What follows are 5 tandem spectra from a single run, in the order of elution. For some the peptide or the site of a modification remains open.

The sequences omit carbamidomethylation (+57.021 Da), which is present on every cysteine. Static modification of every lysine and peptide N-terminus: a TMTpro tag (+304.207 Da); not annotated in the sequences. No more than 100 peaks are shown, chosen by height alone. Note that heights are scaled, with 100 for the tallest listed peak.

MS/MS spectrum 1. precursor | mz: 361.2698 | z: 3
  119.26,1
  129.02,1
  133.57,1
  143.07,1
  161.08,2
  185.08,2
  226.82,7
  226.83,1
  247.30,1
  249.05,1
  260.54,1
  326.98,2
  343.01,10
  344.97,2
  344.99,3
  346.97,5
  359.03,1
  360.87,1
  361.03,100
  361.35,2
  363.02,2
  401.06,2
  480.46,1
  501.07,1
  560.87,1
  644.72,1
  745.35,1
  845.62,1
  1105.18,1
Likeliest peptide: none found
Neutral mass: 1080.788 Da

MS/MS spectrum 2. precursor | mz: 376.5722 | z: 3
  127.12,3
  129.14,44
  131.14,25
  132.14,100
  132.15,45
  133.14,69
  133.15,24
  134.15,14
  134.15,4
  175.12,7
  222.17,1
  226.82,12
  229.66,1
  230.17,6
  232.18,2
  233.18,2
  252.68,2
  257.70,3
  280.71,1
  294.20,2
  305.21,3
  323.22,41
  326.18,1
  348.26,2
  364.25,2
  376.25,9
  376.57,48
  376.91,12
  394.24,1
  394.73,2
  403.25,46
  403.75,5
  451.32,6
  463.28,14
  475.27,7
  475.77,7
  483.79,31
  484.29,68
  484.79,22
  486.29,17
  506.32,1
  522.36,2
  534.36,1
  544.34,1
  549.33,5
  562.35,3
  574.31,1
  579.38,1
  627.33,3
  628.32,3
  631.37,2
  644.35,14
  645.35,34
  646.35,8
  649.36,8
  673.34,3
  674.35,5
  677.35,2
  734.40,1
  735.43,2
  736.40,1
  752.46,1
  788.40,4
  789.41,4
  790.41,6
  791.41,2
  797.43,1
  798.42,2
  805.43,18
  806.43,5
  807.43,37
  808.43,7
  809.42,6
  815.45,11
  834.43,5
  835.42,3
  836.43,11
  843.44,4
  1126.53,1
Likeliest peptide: not identified
Neutral mass: 1126.695 Da

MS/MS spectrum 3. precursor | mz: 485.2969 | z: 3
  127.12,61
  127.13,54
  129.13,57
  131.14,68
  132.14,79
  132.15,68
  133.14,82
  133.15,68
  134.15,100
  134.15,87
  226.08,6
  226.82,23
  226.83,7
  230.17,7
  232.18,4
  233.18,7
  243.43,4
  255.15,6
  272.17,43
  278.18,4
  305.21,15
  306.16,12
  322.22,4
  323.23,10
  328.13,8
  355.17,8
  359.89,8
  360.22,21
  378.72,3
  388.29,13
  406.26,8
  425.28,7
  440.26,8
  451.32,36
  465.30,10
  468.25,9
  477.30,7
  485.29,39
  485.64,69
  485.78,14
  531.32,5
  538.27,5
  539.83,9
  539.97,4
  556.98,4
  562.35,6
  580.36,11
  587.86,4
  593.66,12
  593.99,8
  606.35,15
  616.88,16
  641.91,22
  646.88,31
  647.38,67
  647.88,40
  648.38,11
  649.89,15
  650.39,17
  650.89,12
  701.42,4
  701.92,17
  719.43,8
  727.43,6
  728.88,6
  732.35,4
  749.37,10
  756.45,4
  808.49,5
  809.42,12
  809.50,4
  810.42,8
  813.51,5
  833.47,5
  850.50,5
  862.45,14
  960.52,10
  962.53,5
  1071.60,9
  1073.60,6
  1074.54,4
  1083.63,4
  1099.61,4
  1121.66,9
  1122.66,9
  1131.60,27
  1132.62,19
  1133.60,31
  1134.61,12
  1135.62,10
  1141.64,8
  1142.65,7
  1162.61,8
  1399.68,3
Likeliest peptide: no reliable match
Neutral mass: 1452.869 Da

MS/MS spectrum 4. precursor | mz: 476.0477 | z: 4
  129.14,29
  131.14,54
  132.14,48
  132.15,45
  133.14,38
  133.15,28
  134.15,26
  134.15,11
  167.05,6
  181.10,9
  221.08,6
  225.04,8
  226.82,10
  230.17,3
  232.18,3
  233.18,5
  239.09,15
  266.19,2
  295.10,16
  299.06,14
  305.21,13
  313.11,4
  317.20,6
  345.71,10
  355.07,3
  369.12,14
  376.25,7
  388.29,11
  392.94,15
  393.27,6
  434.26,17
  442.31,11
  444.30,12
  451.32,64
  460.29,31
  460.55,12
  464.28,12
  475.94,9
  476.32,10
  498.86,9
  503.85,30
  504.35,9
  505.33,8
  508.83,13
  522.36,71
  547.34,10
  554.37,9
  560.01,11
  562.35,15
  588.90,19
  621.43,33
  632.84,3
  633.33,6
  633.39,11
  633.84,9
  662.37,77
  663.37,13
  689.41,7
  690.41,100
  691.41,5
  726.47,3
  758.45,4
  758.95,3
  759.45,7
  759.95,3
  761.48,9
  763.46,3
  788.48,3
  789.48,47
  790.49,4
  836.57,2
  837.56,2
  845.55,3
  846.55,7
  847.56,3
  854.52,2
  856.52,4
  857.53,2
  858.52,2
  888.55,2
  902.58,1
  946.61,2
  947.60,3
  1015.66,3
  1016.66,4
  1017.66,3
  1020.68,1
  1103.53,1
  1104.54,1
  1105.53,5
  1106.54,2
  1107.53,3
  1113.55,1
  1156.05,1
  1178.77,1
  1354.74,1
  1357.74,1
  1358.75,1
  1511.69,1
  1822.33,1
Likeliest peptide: not identified
Neutral mass: 1900.162 Da

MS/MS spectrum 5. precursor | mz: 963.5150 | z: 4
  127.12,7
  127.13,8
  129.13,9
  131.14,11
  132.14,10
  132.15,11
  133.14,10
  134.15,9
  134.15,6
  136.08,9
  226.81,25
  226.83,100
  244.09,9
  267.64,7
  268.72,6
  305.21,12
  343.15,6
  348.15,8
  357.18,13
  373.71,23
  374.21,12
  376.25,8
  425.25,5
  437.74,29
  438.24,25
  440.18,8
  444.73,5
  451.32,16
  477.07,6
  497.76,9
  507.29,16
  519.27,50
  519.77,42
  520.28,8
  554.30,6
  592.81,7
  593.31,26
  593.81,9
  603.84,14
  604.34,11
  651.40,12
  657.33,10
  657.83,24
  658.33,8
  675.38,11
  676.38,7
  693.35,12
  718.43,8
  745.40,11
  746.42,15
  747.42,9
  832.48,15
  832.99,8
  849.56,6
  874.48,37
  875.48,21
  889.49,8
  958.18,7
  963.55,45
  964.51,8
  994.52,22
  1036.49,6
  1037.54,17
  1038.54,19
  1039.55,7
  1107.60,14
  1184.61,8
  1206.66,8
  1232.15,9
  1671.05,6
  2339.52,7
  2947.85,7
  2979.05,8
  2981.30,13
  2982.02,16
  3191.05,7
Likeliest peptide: FVNDVDLVYEVTSMNKPYYSAGVEAK
Probability correct: 0.60
Neutral mass: 3850.031 Da
Ion assignments: 451.32 y1, 651.40 y3, 994.52 b6, 1107.60 b7, 1206.66 b8, 1232.15 b16^2, 136.08 imm Y, 305.21 whole tag, 127.12 tag reporter, 127.13 tag reporter, 129.13 tag reporter, 131.14 tag reporter, 132.14 tag reporter, 132.15 tag reporter, 133.14 tag reporter, 134.15 tag reporter, 134.15 tag reporter

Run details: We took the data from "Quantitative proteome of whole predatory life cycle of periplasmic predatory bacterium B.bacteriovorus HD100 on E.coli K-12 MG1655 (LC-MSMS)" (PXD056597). Species sampled: Bdellovibrio bacteriovorus HD100. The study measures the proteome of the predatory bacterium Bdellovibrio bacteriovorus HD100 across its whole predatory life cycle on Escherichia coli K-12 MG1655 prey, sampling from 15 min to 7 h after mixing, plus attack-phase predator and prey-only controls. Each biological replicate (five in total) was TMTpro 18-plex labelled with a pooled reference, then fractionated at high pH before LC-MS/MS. Experimental condition: strain: HD100 and K-12 MG1655; material: cell pellet; genotype: wild type; medium: Ca/HEPES buffer. Digestion of the proteins employed trypsin. Data were collected on Orbitrap Fusion Lumos.